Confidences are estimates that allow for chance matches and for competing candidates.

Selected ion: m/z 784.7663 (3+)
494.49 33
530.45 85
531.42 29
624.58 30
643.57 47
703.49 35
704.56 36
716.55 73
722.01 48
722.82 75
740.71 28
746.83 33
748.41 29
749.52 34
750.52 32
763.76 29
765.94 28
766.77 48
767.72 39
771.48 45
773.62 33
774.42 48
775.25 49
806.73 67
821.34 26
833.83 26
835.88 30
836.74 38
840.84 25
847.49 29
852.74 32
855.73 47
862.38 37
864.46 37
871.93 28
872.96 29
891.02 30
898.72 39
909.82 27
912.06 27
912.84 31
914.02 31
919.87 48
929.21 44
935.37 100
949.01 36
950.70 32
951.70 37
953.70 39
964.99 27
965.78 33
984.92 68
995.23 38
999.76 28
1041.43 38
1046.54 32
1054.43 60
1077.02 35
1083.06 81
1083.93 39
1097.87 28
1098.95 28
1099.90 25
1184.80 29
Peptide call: SIALVTTALEVGDYLYLGNLAR
Match confidence: 0.99
Molecular formula: C107H174N26O33 | Calculated mass: 2351.2737 Da | Order taken from the database: S1-I2, T6-E10, G12-D13, G18-L20, A21-R22
Marked peaks: 530.45 [y5]; 643.57 [y6]; 806.73 [y7]; 919.87 [y8]; 1083.06 [y9]; 935.37 [y17^2]; 984.92 [y18^2]; 1041.43 [y19^2]; 1077.02 [y20^2]; 999.76 [b10]; 1098.95 [b11]; 774.42 [b15^2]; 855.73 [b16^2]; 912.06 [b17^2]; 1054.43 [b20^2]; 531.42 [y5 isotope]; 1083.93 [y9 isotope]; 1099.90 [b11 isotope]

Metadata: Sample: Selaginella moellendorffii. The sample: run type: fraction series; material: green tissue; extract: native protein extract, size exclusion chromatography; fraction: SEC fraction 20. Protease used: trypsin. The peptides were measured on Orbitrap Fusion Lumos. Fragment m/z values are accurate only to about 0.5.